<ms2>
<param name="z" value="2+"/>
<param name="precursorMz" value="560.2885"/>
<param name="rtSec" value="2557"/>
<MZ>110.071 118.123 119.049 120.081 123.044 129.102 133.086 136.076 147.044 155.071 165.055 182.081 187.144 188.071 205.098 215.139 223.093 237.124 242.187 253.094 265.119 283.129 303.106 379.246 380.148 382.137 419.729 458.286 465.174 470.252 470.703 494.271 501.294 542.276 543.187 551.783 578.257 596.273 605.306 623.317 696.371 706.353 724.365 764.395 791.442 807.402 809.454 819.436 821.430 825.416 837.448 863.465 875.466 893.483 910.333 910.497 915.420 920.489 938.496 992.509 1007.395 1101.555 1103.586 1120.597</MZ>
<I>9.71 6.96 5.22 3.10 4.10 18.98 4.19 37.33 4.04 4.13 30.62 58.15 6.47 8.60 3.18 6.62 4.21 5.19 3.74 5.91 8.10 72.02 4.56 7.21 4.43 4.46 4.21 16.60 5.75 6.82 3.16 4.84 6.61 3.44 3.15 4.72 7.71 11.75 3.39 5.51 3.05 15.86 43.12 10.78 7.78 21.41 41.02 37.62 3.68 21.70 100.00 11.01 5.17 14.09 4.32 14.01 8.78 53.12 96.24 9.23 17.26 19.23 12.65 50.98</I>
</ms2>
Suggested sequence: KLHDETLTY, near certain, 99%
Modifications: none; Formula: C50H78N12O17; Theoretical neutral mass: 1118.5608 Da; Precursor mass error: +1.5 ppm; Share of listed intensity explained: 61%; Cleavages seen: 7 of 8; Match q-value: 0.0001; Residues whose order the peaks leave open: K1-L2
Ion assignments: 182.08 (y(1)), 283.13 (y(2)), 242.19 (b(2)), 379.25 (b(3)), 494.27 (b(4)), 623.32 (b(5)), 724.37 (b(6)), 837.45 (b(7)), 938.50 (b(8)), 265.12 (y(2)-H2O), 605.31 (b(5)-H2O), 706.35 (b(6)-H2O), 819.44 (b(7)-H2O), 920.49 (b(8)-H2O), 696.37 (a(6)), 809.45 (a(7)), 910.50 (a(8)), 187.14 (internal TL-CO), 215.14 (internal TL), 253.09 (internal HD), 382.14 (internal HDE), 110.07 (imm. H), 136.08 (imm. Y)

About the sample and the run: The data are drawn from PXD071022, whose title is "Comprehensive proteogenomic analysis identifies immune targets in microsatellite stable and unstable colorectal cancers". The material is from Homo sapiens. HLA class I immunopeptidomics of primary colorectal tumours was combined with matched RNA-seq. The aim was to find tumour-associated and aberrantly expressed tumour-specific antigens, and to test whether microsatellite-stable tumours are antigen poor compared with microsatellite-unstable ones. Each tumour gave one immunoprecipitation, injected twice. The peptides were measured without protease digestion. Acquired on Orbitrap Ascend.